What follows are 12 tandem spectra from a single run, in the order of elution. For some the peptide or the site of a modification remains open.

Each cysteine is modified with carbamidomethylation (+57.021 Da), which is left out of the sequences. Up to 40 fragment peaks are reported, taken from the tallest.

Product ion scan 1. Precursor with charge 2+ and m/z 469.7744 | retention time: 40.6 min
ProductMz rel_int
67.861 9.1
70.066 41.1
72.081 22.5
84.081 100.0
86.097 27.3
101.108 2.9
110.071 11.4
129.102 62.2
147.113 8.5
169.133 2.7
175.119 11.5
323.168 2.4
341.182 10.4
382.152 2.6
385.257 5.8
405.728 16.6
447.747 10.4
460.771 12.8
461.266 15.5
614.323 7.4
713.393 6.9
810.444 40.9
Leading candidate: KPVNDLPR - 95%
Mods: none; Calculated monoisotopic mass: 937.5345 Da
Annotation: 70.066 is imm. P, 72.081 is imm. V, 84.081 is imm. K-NH3, 86.097 is imm. L/I, 101.108 is a1, 175.119 is y1, 385.257 is y3, 405.728 is y7(2+), 460.771 is p-H2O(2+), 461.266 is p-NH3(2+), 614.323 is y5, 713.393 is y6, 810.444 is y7

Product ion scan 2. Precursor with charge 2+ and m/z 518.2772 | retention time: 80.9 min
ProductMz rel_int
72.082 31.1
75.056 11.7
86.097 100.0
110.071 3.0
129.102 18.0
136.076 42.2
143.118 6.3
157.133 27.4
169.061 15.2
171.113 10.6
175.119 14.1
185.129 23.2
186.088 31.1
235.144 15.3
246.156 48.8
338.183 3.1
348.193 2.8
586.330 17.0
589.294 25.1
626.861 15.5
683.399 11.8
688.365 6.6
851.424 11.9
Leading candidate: ALYTSDLPR - 50%; or none of these - 50%
Annotation: 86.097 is imm. L/I, 136.076 is imm. Y, 157.133 is a2, 175.119 is y1, 185.129 is b2, 348.193 is b3, 688.365 is y6, 851.424 is y7

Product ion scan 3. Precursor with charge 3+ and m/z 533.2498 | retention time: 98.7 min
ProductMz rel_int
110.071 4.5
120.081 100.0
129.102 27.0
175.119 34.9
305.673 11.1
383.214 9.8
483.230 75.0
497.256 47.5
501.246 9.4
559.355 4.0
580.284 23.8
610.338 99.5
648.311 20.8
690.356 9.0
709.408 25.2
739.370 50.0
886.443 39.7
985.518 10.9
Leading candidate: RPNDPPGTDFYYR - 90%
Mods: none; Calculated monoisotopic mass: 1596.7321 Da
Annotation: 120.081 is imm. F, 175.119 is y1, 483.230 is b4, 501.246 is y3, 580.284 is b5, 648.311 is y4

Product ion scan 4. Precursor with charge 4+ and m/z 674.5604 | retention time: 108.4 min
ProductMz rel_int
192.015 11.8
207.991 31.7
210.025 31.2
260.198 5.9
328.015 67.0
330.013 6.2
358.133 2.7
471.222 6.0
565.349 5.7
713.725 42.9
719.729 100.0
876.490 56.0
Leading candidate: unidentified

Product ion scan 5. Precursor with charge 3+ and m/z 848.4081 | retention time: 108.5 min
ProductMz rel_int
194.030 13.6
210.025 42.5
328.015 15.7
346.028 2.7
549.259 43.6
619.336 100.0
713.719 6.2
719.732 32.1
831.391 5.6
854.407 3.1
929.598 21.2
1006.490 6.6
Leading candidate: not identified

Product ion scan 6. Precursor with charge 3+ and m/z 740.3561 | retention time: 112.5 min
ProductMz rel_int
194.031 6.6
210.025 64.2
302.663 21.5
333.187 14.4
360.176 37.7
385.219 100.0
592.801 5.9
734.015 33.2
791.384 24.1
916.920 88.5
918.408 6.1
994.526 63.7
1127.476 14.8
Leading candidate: no confident match

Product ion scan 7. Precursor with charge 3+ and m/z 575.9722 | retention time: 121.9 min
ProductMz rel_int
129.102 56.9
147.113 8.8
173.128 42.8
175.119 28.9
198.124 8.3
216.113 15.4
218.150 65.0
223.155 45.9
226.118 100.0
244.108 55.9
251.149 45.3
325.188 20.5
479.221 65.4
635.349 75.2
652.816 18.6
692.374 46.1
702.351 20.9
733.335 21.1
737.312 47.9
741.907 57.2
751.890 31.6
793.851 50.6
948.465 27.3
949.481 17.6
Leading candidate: GWVNPQVSRDELVAR - 90%
Mods: none; Calculated monoisotopic mass: 1724.8958 Da
Annotation: 175.119 is y1, 216.113 is a2, 244.108 is b2, 325.188 is int(PQV), 635.349 is y11(2+), 692.374 is y12(2+), 741.907 is y13(2+)

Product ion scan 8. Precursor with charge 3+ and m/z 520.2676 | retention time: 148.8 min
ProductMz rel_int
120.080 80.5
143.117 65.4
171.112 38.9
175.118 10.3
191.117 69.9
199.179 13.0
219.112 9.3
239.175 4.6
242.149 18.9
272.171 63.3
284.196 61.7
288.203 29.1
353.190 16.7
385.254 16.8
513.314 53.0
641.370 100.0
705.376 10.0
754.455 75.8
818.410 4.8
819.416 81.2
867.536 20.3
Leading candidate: unassigned
A peptide near this m/z would explain some peaks: GLLLQQLPR/2 at m/z 519.33, with 171.112 is b2, 175.118 is y1, 272.171 is y2, 284.196 is b3, 385.254 is y3, 513.314 is y4, 641.370 is y5, 754.455 is y6, 867.536 is y7

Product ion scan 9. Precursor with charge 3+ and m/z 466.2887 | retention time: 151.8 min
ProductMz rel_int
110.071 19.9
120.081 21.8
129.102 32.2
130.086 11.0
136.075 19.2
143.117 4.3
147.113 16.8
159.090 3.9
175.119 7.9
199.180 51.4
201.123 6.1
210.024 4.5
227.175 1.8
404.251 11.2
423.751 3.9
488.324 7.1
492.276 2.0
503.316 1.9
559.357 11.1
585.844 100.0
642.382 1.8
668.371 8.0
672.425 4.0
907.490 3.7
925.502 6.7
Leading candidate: LLPRVDSLVASVK - 90%
Mods: none; Calculated monoisotopic mass: 1395.8449 Da
Annotation: 129.102 is y1-H2O, 130.086 is y1-NH3, 147.113 is y1, 199.180 is a2, 201.123 is int(SL), 227.175 is b2, 404.251 is y4, 503.316 is y5, 585.844 is y11(2+), 642.382 is y12(2+), 668.371 is int(PRVDSL)

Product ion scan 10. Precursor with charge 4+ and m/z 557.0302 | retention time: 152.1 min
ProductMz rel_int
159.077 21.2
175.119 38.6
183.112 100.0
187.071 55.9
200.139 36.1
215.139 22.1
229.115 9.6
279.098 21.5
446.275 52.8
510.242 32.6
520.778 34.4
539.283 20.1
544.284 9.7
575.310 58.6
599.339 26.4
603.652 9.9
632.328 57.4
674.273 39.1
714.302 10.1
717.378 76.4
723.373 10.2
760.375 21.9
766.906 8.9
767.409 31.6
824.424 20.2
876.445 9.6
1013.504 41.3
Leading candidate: no reliable match

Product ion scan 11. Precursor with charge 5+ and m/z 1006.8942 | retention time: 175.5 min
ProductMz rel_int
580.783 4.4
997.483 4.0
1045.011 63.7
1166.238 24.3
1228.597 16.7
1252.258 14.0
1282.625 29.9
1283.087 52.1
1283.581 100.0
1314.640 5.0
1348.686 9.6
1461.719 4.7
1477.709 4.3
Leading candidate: unassigned

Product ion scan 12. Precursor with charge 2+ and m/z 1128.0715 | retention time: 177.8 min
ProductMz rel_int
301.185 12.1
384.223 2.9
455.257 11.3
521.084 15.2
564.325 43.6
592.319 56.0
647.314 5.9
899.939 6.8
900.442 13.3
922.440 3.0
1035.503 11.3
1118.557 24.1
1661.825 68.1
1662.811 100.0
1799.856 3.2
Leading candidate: unknown
A peptide near this m/z would explain some peaks: AIAQAHPDALETLGFAAGSMGPK/2 at m/z 1127.07, with 301.185 is y3, 384.223 is b4, 592.319 is b6, 647.314 is y7, 922.440 is y10, 1661.825 is y17

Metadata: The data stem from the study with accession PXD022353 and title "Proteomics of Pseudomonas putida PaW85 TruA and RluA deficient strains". Material from Pseudomonas putida KT2440 was analysed. Enzymatic digestion was performed using trypsin. What were the spectra measured on? LTQ Orbitrap XL.